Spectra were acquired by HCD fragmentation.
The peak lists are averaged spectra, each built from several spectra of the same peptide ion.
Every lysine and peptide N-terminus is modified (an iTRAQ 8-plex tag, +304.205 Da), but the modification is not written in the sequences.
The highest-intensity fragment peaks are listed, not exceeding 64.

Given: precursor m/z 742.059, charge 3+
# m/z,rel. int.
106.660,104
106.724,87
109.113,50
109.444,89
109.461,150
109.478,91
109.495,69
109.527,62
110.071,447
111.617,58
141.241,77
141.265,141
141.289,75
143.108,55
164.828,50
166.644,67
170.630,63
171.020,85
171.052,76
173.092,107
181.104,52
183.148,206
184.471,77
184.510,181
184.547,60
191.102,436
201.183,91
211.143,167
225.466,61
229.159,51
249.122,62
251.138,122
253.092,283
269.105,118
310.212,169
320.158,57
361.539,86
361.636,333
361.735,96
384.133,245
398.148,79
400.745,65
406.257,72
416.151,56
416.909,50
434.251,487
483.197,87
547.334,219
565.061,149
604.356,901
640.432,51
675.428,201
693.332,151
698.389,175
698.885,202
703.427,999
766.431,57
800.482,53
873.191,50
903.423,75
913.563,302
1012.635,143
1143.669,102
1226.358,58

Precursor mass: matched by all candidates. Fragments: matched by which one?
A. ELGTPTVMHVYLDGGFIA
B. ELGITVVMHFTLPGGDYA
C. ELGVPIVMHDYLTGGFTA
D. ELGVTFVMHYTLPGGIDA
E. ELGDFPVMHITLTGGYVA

Candidate C. Looking at matched b and y ions, we get 3 for A, 3 for B, 10 for C, 4 for D and 3 for E.

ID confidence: confident, 99%
Assignments: 110.071 [imm H] | 173.092 [y2-H2O+] | 183.148 [int PI-CO] | 191.102 [y2+] | 211.143 [int PI] | 249.122 [int FT] | 253.092 [int HD] | 269.105 [int MH] | 310.212 [int VPI] | 320.158 [y3-H2O+] | 384.133 [int MHD] | 406.257 [a1+] | 416.151 [int HDY] | 434.251 [b1+] | 483.197 [int VMHD] | 547.334 [b2+] | 604.356 [b3+] | 675.428 [a4+] | 693.332 [int PIVMHD] | 698.389 [b10++] | 698.885 [b10++ isotope] | 703.427 [b4+] | 800.482 [b5+] | 913.563 [b6+] | 1012.635 [b7+] | 1143.669 [b8+]